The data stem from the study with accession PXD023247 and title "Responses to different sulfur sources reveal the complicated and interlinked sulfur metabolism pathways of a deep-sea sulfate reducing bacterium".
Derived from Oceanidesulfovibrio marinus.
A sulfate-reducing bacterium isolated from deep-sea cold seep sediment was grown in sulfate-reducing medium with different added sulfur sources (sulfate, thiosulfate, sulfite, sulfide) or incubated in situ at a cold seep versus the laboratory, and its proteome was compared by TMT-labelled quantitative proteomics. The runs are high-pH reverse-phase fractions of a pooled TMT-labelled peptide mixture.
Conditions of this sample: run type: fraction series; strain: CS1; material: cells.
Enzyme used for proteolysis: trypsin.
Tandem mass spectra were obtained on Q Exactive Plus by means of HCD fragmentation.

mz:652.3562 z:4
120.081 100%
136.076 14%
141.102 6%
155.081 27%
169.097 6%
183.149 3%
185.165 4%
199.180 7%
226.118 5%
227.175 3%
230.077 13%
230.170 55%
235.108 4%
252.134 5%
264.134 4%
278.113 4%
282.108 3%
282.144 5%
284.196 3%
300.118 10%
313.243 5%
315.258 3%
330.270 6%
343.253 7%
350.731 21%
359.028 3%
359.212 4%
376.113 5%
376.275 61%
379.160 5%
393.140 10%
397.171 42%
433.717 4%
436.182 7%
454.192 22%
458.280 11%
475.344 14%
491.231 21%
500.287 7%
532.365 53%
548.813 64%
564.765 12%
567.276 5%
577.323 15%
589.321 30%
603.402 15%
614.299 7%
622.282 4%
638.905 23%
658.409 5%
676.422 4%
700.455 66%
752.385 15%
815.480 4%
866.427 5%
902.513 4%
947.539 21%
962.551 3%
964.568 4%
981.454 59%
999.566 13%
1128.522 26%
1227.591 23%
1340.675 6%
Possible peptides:
- (tmt)-EVMYNDFVIIGPPSDPAGVK(tmt) (secure, 99%)
Modified residues: a TMT 6/10/11-plex tag on the N-terminus and a TMT 6/10/11-plex tag on K20
Chemical formula: C114[13C]8H190N24[15N]2O34S
Error: +3.4 ppm
Matched intensity: 82%
Backbone bonds with an ion: 19 of 19
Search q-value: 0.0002
Source protein: Tungsten ABC transporter substrate-binding protein (DQK91_04890, A0A6P1ZKL6)
Interpreted peaks:
120.081 imm(F)
136.076 imm(Y)
141.102 int(PA-CO)
155.081 int(GP)
169.097 int(PA)
199.180 int(II-CO)
226.118 int(PAG)
227.175 int(II)
230.077 int(ND)
230.170 whole tag
252.134 int(GPP)
264.134 int(PPS-H2O)
278.113 int(YN)
282.108 int(PSD-H2O)
282.144 int(PPS)
284.196 int(IIG)
300.118 int(PSD)
350.731 y_5²⁺
359.212 b_1
376.275 y_1
393.140 int(YND)
397.171 int(PPSD)
458.280 b_2
475.344 y_2
500.287 y_8²⁺
532.365 y_3
548.813 y_9²⁺
577.323 y_10²⁺
589.321 b_3
603.402 y_4
700.455 y_5
752.385 b_4
815.480 y_6
866.427 b_5
902.513 y_7
981.454 b_6
999.566 y_8
1128.522 b_7
1227.591 b_8
1340.675 b_9